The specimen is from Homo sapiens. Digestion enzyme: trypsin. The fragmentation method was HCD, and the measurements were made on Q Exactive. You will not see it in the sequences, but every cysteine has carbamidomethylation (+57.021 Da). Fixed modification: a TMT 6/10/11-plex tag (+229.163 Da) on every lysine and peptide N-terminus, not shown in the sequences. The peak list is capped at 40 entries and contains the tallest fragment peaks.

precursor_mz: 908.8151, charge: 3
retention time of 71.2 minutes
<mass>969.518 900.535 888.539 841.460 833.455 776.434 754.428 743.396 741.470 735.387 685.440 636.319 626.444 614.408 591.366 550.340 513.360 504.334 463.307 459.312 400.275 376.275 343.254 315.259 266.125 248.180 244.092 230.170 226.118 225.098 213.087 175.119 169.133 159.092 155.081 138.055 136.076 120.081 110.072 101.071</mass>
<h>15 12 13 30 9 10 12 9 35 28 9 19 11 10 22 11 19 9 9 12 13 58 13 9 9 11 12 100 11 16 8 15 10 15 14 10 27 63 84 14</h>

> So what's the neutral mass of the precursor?
Neutral mass: 2723.423 Da; formula: (m/z − 1.00728) × 3.

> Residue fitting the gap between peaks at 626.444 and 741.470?
The step is 115.026; aspartate (D) has residue mass 115.027 and matches it.

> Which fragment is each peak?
{"230.17": "tag ion", "110.07": "immonium H", "120.08": "immonium F", "376.28": "y(1)", "741.47": "b(5)", "841.46": "y(5)", "136.08": "immonium Y", "591.37": "y(3)", "513.36": "b(3)", "225.10": "int(SH)", "969.52": "y(6)", "101.07": "immonium Q", "400.28": "b(2)", "343.25": "b(1)", "888.54": "b(6)", "754.43": "y(4)", "244.09": "int(QD)", "626.44": "b(4)", "315.26": "a(1)", "266.13": "int(HQ)", "504.33": "y(2)"}

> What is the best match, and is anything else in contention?
1) LGILDFTEQDVASHQSYSQK - 0.99

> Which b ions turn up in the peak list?
b1, b2, b3, b4, b5 and b6.

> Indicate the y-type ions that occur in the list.
y1, y2, y3, y4, y5 and y6.

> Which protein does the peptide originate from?
Hematopoietic progenitor cell antigen CD34 (CD34, P28906), residues 270 to 289.